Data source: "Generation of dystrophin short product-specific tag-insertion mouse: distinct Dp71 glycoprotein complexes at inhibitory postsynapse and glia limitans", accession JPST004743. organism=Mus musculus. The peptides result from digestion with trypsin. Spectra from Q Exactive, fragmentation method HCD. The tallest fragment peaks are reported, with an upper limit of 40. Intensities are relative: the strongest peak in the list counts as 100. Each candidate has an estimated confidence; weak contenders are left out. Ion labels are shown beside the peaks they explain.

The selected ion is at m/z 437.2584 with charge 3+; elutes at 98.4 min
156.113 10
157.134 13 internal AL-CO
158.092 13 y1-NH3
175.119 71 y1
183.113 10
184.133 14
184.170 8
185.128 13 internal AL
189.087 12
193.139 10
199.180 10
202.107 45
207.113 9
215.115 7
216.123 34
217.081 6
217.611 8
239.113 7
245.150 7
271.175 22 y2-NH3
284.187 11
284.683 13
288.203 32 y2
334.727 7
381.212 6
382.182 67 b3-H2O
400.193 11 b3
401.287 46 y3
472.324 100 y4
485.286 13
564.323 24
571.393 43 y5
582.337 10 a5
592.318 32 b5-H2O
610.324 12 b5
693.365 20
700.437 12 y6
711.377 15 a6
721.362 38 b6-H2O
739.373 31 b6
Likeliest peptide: ENRPLEVALLR
Confidence in the match: 0.99
Other contenders: nothing close
Calculated monoisotopic mass: 1308.7514 Da
Error: +1.5 ppm
Cleavages seen: 7 of 10
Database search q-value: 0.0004
Organism: Mus musculus
Precursor neutral mass: 1308.753 Da